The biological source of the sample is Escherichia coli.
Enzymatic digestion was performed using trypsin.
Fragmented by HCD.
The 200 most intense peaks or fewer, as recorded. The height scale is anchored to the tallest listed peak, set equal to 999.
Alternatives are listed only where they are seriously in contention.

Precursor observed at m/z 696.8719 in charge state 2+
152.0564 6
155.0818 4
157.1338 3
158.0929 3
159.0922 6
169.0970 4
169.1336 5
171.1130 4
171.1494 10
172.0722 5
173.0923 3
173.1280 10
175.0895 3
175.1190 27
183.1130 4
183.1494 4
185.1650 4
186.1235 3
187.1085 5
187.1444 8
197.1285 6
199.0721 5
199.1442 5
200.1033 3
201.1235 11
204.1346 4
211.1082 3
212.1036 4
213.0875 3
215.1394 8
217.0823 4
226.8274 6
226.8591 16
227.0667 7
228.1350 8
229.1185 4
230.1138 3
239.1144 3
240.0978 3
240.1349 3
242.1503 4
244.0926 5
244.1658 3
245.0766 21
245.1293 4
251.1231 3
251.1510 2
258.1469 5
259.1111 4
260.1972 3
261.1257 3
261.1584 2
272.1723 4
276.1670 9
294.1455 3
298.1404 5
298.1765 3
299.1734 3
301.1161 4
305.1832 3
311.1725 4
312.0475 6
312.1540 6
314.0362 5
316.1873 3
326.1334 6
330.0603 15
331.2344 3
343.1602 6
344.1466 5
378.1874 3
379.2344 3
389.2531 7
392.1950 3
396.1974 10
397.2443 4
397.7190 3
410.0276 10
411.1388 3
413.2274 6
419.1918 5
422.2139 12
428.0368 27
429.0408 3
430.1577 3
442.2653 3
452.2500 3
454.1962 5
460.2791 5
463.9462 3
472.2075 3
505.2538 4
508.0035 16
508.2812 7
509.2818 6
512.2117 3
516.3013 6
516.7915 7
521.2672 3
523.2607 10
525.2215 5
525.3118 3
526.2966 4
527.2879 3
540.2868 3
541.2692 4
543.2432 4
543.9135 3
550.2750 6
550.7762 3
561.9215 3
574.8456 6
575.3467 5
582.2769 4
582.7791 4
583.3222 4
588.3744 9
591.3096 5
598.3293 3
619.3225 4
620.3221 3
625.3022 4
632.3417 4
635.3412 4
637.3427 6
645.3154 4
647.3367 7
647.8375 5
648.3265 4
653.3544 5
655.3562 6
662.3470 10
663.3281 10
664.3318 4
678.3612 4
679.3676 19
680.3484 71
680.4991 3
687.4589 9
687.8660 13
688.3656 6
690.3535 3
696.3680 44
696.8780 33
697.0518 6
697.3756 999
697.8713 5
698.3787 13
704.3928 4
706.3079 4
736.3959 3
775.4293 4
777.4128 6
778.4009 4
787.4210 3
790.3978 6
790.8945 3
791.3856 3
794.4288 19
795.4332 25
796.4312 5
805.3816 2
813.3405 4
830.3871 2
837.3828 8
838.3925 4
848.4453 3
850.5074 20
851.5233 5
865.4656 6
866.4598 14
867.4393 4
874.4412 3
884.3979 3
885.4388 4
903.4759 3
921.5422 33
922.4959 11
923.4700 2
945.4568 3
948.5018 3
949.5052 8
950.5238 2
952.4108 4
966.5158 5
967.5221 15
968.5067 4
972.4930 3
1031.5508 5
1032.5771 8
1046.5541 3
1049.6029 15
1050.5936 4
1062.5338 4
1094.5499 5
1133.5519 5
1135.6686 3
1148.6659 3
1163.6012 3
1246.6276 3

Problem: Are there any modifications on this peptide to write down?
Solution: None to report.

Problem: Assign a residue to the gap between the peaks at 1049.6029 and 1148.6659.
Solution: The gap equals 99.0630 and corresponds to valine (V), which has a residue mass of 99.0684.

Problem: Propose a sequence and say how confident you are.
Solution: {"EDVQAYVKEAIK": 0.99}

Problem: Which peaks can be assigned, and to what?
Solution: {"217.0823": "a2", "227.0667": "b2-H2O", "245.0766": "b2", "260.1972": "y2", "299.1734": "int(VQA)", "326.1334": "b3-H2O", "331.2344": "y3", "343.1602": "int(DVQ)", "344.1466": "b3", "442.2653": "y4-H2O", "454.1962": "b4-H2O", "460.2791": "y4", "472.2075": "b4", "516.3013": "y9-H2O^2", "516.7915": "y9-NH3^2", "543.2432": "b5", "574.8456": "y10^2", "575.3467": "y10^2 13C", "588.3744": "y5", "687.8660": "precursor-H2O^2", "688.3656": "precursor-H2O^2 13C", "696.8780": "precursor^2", "706.3079": "b6", "805.3816": "b7", "850.5074": "y7", "921.5422": "y8", "1032.5771": "y9-NH3", "1049.6029": "y9", "1133.5519": "b10", "1148.6659": "y10", "1246.6276": "b11"}